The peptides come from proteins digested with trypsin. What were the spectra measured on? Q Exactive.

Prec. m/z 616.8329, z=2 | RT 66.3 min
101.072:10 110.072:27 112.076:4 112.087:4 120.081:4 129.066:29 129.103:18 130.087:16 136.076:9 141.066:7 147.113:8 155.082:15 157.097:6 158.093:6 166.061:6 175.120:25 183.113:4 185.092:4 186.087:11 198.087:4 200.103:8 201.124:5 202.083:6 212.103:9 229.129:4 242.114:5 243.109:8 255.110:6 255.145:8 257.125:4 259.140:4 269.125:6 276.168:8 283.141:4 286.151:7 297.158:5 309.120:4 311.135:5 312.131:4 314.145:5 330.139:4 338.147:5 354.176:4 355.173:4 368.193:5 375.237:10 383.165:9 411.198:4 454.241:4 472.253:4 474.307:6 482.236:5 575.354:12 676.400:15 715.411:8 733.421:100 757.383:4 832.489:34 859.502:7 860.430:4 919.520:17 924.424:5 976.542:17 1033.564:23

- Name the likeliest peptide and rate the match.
  1. AGAGGSVGTTVVTR	99%

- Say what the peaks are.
  y1 175.120 | y2 276.168 | y3 375.237 | y4 474.307 | y5 575.354 | y6 676.400 | y7 733.421 | y8 832.489 | y9 919.520 | y10 976.542 | y11 1033.564 | b2 129.066 | b3 200.103 | b4 257.125 | b5 314.145 | y1-NH3 158.093 | y2-NH3 259.140 | y7-H2O 715.411 | b6-H2O 383.165 | b7-H2O 482.236 | a2 101.072 | a4 229.129 | a5 286.151 | int. VG-CO 129.103 | int. VG 157.097 | int. TV-H2O 183.113 | int. GAG 186.087 | int. TV 201.124 | int. GGS 202.083 | int. GAGG 243.109 | R-NH3 immonium 112.087

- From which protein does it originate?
  Tripartite tricarboxylate transporter family receptor (L490_2592, A0ABR4REV9), residues 78 to 91.

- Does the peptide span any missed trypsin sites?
  None.

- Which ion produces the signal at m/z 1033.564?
  That's y11 at m/z 1033.564, in other words the last 11 residues (GGSVGTTVVTR), charge 1+.

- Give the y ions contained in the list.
  y1, y2, y3, y4, y5, y6, y7, y8, y9, y10 and y11.